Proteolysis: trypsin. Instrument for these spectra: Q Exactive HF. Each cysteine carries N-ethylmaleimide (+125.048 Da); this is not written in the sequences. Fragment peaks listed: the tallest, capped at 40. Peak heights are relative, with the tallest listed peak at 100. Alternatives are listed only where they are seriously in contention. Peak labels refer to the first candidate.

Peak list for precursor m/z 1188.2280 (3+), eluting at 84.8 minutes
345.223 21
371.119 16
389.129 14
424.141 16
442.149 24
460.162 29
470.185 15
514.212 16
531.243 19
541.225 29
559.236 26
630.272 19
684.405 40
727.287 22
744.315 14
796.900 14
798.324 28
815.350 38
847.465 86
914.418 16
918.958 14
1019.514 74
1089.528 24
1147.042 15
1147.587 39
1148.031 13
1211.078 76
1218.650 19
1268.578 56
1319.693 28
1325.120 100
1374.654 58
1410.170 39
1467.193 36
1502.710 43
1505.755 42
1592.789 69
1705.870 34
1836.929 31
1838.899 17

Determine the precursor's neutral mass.
In daltons, 3561.662, from (m/z − 1.00728) × 3.

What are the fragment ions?
ion	m/z
y24^2	1325.120
y7	847.465
y22^2	1211.078
y9	1019.514
y15	1592.789
y25^2	1374.654
y23^2	1268.578
y28^2	1502.710
y14	1505.755
y6	684.405
y26^2	1410.170
b9	815.350
y27^2	1467.193
y16	1705.870
y17	1836.929
b6-18	541.225
b5	460.162
b9-17	798.324
y12	1319.693
b6	559.236
y19^2	1089.528
b5-18	442.149
b8-17	727.287
y3	345.223
a6	531.243
y11	1218.650
b7	630.272
b10	914.418
y20^2	1147.042
internal EGSD	389.129
y17^2	918.958
b8	744.315
y15^2	796.900

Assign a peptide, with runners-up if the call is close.
AEGSDVANAVLDGADCIMLSGETAKGDYPLEAVR
Confidence in the match: 99%

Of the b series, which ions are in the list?
b5, b6, b7, b8, b9 and b10.